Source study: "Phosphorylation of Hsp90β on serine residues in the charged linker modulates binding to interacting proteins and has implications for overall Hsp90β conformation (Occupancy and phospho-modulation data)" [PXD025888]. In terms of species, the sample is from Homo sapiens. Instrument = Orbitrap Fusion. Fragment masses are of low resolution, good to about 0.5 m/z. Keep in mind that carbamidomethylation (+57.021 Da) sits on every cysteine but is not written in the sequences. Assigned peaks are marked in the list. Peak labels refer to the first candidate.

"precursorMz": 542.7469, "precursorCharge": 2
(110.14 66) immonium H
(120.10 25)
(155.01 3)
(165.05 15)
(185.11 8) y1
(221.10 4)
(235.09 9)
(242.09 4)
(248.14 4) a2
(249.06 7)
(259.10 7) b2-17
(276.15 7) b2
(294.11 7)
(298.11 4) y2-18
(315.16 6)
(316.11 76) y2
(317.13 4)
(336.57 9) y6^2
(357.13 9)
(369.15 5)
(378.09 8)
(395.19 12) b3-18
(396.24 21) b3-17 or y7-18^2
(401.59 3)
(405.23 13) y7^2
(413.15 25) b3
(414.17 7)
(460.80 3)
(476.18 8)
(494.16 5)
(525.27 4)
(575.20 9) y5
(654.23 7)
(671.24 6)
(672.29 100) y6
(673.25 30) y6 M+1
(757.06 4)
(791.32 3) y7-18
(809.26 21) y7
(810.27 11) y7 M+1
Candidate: FQHPGSDMR[+10.0083]
Probability correct: 0.99
Molecular formula: C39[13C]6H67N11[15N]4O14S | Calculated mass: 1083.4795 Da | Error: -0.3 ppm | Source protein: Caveolae-associated protein 2 (CAVIN2, O95810) | Protein's organism: Homo sapiens | Order taken from the database: F1-Q2, G5-D7